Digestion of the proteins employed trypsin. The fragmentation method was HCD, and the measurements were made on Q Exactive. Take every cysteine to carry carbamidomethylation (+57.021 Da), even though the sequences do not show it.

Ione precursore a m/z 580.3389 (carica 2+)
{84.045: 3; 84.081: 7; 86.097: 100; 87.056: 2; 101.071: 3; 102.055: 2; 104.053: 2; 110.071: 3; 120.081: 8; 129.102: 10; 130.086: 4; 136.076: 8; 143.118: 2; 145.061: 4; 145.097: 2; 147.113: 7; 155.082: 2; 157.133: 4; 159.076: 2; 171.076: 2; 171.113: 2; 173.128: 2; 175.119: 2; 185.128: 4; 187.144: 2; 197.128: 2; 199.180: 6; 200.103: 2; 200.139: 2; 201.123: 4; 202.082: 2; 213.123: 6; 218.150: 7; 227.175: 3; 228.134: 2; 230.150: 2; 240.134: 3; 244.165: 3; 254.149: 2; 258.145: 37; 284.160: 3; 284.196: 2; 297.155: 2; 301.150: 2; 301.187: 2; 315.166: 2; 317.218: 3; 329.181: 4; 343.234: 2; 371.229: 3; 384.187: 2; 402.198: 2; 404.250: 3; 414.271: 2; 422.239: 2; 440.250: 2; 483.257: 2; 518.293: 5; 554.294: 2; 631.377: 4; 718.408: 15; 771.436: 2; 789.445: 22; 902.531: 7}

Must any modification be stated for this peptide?
Negative.

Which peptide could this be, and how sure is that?
SGLLASLNSVAK (99%)

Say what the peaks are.
imm L/I	86.097
b3	258.145
y8	789.445
y7	718.408
y1-H2O	129.102
imm K-NH3	84.081
y9	902.531
y1	147.113
y2	218.150
int. LL-CO	199.180
y5	518.293
int. LA	185.128
y2-NH3	201.123
int. LA-CO	157.133
y6	631.377
b2	145.061
y1-NH3	130.086
b4	371.229
y4	404.250
int. LL	227.175
b3-H2O	240.134
y3	317.218
int. SLN	315.166
int. GL-CO	143.118
a3	230.150
int. GL	171.113
int. NSV	301.150
y2-H2O	200.139
int. NS	202.082
y8-H2O	771.436
int. SLNS	402.198
int. LN	228.134
imm N	87.056
int. SLN-H2O	297.155
int. AS	159.076
a4	343.234
int. GLL	284.196

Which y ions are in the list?
y1, y2, y3, y4, y5, y6, y7, y8 and y9.

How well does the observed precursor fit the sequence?
Theoretical m/z 580.3377; mass error +2.1 ppm.

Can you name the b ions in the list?
b2, b3 and b4.

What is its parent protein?
Formate acetyltransferase (pflB, A0AAI9NXR4, Coprococcus eutactus), residues 644 to 655.